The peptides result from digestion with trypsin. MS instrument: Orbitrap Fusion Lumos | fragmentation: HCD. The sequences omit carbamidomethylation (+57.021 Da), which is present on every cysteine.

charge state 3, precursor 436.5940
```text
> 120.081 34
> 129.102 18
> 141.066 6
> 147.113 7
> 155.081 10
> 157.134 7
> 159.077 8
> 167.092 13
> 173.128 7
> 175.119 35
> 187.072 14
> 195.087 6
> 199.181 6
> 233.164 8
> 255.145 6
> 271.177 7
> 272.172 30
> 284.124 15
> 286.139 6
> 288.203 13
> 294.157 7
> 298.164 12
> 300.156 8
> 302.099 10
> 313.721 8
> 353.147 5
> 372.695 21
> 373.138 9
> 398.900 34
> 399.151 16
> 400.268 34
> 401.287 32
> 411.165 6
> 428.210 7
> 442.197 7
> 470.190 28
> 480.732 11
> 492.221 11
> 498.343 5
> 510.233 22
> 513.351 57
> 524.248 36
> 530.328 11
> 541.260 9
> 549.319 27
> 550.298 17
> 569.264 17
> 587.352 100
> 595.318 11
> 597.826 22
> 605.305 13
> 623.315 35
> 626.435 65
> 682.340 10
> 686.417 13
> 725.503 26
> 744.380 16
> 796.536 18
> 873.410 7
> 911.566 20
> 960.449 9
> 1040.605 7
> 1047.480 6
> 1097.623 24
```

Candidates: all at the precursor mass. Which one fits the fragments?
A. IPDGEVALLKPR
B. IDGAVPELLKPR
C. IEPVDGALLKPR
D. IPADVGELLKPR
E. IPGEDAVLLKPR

The answer is E.

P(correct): 99%
Fragment ions:
- 175.119: y1
- 255.145: y2-17
- 272.172: y2
- 284.124: internal-PGE
- 286.139: internal-DAV
- 302.099: internal-GED
- 313.721: y5(2+)
- 373.138: internal-GEDA
- 398.900: y11(3+)
- 399.151: internal-PGED
- 400.268: y3
- 470.190: internal-PGEDA
- 513.351: y4
- 549.319: y10(2+)
- 626.435: y5
- 682.340: b7
- 725.503: y6
- 796.536: y7
- 911.566: y8
- 1040.605: y9
- 1097.623: y10